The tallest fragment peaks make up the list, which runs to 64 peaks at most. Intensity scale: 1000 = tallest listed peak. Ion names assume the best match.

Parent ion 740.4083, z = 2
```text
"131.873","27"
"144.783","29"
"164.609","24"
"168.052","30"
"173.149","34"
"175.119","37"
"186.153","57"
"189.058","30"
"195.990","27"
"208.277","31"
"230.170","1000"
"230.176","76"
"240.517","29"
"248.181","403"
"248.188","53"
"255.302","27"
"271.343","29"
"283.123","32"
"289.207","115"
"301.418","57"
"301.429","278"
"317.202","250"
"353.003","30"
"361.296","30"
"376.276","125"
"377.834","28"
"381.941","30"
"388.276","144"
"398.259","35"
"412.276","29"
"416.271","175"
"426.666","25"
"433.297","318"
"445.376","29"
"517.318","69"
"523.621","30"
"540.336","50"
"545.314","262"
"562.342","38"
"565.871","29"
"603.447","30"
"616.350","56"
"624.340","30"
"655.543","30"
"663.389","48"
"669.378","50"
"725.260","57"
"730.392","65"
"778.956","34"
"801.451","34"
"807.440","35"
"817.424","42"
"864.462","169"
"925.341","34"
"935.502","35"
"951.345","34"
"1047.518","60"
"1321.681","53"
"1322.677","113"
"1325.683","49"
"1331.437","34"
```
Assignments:
376.276	y1
433.297	y2
562.342	y3
663.389	y4
807.440	y6
864.462	y7
935.502	y8
317.202	b1
416.271	b2
545.314	b3
616.350	b4
730.392	b6
817.424	b7
1047.518	b9
398.259	b2-H2O
289.207	a1
388.276	a2
517.318	a3
230.170	cleaved tag
Candidates, best first:
1) [+229.1629]-SVEAGGSTEGK[+229.1629] [99%]
Modified residues: a TMT 6/10/11-plex tag on the N-terminus and a TMT 6/10/11-plex tag on K11; Molecular formula: C56[13C]8H108N14[15N]2O23; Intensity explained: 58%; Bonds covered: 10 of 10; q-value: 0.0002; Protein: Solute carrier family 23 member 2 (Slc23a2, Q9EPR4); Observed mass: 1478.802 Da; Order not fixed by the main ion series: none

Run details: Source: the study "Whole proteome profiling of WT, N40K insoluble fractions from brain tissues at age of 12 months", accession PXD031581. The origin of the sample is Mus musculus. Experimental condition: run type: fraction series; material: hippocampus; time: 12 months of age; extract: RIPA-insoluble fraction (8 M urea, 2% SDS); tmt mix: wild type and N40K transgenic; fraction: 28. Protein digestion was performed with trypsin. Precursors were fragmented using HCD; instrument: Q Exactive HF.